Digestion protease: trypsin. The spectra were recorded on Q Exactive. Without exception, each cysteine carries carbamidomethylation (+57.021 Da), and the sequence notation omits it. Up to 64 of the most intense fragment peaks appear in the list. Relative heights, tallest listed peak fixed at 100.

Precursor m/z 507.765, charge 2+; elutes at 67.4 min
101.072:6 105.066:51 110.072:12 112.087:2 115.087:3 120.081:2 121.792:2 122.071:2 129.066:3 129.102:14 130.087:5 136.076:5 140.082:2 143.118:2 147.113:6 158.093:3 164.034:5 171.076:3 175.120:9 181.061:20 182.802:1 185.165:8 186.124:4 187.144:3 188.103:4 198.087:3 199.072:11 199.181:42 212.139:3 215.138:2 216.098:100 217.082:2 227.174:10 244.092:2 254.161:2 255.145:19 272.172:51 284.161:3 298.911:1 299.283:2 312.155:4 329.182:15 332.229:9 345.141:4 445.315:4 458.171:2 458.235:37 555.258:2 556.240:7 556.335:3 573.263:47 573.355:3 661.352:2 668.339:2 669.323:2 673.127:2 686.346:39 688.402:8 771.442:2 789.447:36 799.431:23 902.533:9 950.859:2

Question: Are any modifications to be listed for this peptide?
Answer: Yes, the peptide has deamidation on N5.

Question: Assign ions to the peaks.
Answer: imm(Q) = 101.072 | imm(R-NH3) = 112.087 | y1-NH3 = 158.093 | y1 = 175.120 | a2 = 188.103 | b2-H2O = 198.087 | b2-NH3 = 199.072 | IL-CO internal = 199.181 | b2 = 216.098 | IL internal = 227.174 | y2-H2O = 254.161 | y2-NH3 = 255.145 | y2 = 272.172 | b3-NH3 = 312.155 | b3 = 329.182 | y4 = 458.235 | y5-H2O = 555.258 | y5-NH3 = 556.240 | y5 = 573.263 | y6-H2O = 668.339 | y6-NH3 = 669.323 | y6 = 686.346 | y7 = 799.431

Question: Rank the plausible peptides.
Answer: SQILN(+0.98)GEPR
ID confidence: near certain
Next best: none

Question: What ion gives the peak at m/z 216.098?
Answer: That's b2 at m/z 216.098, in other words the first 2 residues (SQ), charge 1+.

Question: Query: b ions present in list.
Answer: b2 and b3.